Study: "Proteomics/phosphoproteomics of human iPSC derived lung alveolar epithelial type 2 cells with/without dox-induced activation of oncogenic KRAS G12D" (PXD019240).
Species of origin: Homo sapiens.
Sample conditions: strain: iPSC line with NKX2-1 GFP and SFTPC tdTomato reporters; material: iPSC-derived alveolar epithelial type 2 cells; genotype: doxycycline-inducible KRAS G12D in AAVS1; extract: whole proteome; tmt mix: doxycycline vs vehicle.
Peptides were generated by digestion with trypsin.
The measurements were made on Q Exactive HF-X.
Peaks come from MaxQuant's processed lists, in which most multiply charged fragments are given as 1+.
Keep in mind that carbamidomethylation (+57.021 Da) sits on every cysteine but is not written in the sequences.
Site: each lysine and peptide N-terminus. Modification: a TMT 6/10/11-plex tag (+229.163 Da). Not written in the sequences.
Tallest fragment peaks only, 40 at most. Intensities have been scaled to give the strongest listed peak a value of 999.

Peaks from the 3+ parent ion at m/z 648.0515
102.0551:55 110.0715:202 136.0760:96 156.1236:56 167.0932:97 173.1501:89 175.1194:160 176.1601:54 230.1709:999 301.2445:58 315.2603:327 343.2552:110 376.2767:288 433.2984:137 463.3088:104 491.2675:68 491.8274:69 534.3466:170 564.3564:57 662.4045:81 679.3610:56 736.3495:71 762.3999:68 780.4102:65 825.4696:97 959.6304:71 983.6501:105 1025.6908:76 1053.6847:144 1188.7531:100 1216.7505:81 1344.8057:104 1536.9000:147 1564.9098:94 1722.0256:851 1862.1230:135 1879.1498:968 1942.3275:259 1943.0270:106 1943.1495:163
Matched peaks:
| m/z | ion |
|---|---|
| 376.2767 | y(1)+ +K |
| 433.2984 | y(2)+ +G |
| 534.3466 | y(3)+ +T |
| 662.4045 | y(4)+ +Q |
| 825.4696 | y(5)+ +Y |
| 343.2552 | b(1)+ +I |
| 1053.6847 | b(6)-CH4SO+ |
| 1216.7505 | b(7)-CH4SO+ |
| 1344.8057 | b(8)-CH4SO+ |
| 315.2603 | a(1)+ |
| 136.0760 | imm. Y |
| 230.1709 | intact tag |
Best candidate: IM[Oxidation]KAQAYQTGK [0.99]
Order taken from the database: M2-A6